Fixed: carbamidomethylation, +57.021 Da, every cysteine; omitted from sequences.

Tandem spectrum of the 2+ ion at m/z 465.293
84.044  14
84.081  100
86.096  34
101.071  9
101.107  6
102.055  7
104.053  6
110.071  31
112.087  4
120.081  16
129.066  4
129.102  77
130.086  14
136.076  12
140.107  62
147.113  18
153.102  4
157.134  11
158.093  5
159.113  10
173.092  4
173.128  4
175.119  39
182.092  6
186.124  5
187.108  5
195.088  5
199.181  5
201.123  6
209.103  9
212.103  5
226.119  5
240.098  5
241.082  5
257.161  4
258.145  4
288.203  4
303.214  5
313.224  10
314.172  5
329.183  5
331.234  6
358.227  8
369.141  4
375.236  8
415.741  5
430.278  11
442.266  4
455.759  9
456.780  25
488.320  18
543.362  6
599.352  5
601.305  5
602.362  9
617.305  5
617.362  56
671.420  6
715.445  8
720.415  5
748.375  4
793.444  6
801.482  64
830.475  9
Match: KK[Propionyl]EITVR
Match probability: 0.90
Close rivals: -
Modifications: propionylation on K2
Chemical formula: C41H76N12O12
Bonds covered: 5 of 6
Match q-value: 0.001
Organism: Homo sapiens
Residues the ladder does not order: T5-V6
Interpreted peaks: {"84.081": "imm. K-NH3", "801.482": "y6", "617.362": "y5", "175.119": "y1", "86.096": "imm. L/I", "456.780": "precursor-NH3++", "488.320": "y4", "84.044": "imm. E-H2O", "313.224": "b2", "375.236": "y3", "102.055": "imm. E", "101.107": "a1", "158.093": "y1-NH3", "599.352": "y5-H2O", "112.087": "imm. R-NH3", "257.161": "y2-NH3", "442.266": "b3"}

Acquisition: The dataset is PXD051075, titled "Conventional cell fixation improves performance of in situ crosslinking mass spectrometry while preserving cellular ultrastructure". Organisms in this study: Escherichia coli and Homo sapiens. The sample: strain: A549; material: cells; treatment: 4% formaldehyde fixation; dose: 1 mM labeling reagent; time: 30 min labeling; medium: Ham's F-12K with 10% FBS. Digestion protease: trypsin. Tandem mass spectra were obtained on Orbitrap Eclipse by means of HCD fragmentation.